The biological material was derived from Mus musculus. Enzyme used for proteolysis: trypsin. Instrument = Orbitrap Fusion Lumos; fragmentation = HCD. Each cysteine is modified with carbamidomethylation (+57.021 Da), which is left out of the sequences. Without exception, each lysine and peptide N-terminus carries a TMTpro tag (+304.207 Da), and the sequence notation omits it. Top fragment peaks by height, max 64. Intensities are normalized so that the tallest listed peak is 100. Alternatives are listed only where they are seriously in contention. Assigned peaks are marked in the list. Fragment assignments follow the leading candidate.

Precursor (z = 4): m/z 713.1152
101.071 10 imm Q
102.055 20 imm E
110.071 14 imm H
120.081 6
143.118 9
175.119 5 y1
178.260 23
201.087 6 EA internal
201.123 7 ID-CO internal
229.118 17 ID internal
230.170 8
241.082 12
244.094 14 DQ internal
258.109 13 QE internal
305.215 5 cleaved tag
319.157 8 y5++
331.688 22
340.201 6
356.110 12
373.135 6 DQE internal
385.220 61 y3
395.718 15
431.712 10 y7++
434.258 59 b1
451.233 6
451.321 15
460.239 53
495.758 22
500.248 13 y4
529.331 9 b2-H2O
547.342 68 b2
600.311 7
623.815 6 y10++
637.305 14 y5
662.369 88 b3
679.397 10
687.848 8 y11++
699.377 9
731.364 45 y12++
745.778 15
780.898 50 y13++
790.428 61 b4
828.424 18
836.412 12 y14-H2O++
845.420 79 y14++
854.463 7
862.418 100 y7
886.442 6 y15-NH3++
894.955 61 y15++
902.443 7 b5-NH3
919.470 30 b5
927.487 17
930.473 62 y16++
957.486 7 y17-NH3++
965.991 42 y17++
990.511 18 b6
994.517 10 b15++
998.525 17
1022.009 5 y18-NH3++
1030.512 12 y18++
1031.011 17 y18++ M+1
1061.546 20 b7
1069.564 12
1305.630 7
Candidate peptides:
* EIDQEAAVEVSQLRDPQHDLD[-18.0106]R - 0.85
* something unlisted - 0.15
Modified residues: dehydration on D21; Calculated monoisotopic mass: 2848.4276 Da; Mass error: +1.4 ppm; Explained intensity: 77%; Bonds covered: 17 of 21; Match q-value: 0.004; Precursor neutral mass: 2848.432 Da